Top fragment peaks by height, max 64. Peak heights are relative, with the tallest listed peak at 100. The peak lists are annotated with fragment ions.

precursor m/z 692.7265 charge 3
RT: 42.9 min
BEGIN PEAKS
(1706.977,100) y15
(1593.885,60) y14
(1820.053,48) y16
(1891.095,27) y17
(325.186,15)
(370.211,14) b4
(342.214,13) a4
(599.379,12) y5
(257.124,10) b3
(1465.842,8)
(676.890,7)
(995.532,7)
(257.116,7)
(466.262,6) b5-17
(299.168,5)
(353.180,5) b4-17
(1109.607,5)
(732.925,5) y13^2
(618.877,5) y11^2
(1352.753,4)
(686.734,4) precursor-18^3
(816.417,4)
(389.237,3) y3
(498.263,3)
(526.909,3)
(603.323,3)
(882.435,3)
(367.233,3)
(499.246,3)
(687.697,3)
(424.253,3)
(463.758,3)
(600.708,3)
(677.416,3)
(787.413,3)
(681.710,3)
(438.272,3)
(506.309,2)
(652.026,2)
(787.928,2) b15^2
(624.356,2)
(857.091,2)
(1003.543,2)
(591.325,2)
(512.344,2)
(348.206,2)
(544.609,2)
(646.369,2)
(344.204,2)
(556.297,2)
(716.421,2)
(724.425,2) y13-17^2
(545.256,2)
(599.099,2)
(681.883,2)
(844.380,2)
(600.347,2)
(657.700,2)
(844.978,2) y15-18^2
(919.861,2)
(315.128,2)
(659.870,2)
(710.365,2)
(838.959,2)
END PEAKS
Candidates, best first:
* ANALIELDRPAEALPLLEK (99%)
Chemical formula: C93H158N24O29
Backbone bonds with an ion: 9 of 18
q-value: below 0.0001
Protein match: Integral membrane protein (CCNA_00516, A0A0H3C5M9)
Residues: 134-152
Species: Caulobacter vibrioides
Neutral mass: 2075.158 Da
Residues whose order the peaks leave open: A1-N2, L7-D8, R9-L14, L17-K19

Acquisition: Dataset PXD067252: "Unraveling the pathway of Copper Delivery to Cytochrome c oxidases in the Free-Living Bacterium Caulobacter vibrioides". Taxonomy: Caulobacter vibrioides NA1000. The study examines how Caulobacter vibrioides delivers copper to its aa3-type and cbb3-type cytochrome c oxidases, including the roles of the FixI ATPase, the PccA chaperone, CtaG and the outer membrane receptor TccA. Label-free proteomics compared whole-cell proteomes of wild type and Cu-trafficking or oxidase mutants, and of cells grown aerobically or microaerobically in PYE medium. Cleavage enzyme: trypsin. Mass spectrometer: timsTOF Pro.